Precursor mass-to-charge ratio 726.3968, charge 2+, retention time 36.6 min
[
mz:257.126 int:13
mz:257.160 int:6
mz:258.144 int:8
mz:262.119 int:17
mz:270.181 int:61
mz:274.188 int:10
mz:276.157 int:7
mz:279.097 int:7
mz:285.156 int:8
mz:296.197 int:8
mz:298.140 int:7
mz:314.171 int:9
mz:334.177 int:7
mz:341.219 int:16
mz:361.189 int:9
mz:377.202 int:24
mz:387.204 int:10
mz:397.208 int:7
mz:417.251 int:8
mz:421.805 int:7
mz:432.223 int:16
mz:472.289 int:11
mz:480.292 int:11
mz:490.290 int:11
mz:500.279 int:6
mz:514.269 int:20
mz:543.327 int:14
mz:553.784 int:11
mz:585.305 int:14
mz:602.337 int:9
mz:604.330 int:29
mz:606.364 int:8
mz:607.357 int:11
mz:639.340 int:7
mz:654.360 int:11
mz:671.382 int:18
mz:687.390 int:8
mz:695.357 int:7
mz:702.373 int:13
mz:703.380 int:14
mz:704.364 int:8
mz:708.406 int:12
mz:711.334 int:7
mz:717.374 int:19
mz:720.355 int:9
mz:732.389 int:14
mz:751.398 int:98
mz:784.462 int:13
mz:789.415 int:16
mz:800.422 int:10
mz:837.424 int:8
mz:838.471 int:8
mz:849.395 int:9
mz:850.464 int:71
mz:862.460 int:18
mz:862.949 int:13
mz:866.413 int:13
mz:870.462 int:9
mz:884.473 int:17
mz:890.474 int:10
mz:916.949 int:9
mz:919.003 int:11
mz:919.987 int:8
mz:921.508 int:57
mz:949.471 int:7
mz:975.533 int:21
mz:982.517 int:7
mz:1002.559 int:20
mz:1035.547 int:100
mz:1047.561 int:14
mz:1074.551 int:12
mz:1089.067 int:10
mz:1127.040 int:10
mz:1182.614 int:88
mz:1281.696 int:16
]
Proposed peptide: GLVFNAVFNLTEK (confidence 0.99)
PTMs: none
Chemical formula: C68H106N16O19
Share of listed intensity explained: 53%
Backbone bonds with an ion: 10 of 12
Protein match: TIGR02265 family protein (MXAN_5830, Q1D056)
Protein positions: 23-35
Species: Myxococcus xanthus
Measured neutral mass: 1450.779 Da
Residues whose order the peaks leave open: G1-L2, E12-K13
Interpreted peaks:
* 276.157 = y2
* 377.202 = y3
* 490.290 = y4
* 604.330 = y5
* 751.398 = y6
* 850.464 = y7
* 921.508 = y8
* 1035.547 = y9
* 1182.614 = y10
* 1281.696 = y11
* 270.181 = b3
* 417.251 = b4
* 602.337 = b6
* 258.144 = y2-H2O
* 514.269 = b5-NH3
* 585.305 = b6-NH3
* 262.119 = int. FN
* 285.156 = int. NAV
* 361.189 = int. VFN
* 432.223 = int. VFNA

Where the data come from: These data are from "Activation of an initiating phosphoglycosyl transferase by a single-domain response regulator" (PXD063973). organism=Myxococcus xanthus DK 1622. The sample: strain: DK1622 background; material: cells. Proteins were proteolysed with trypsin. Spectra were recorded on Orbitrap Exploris 480 using HCD fragmentation.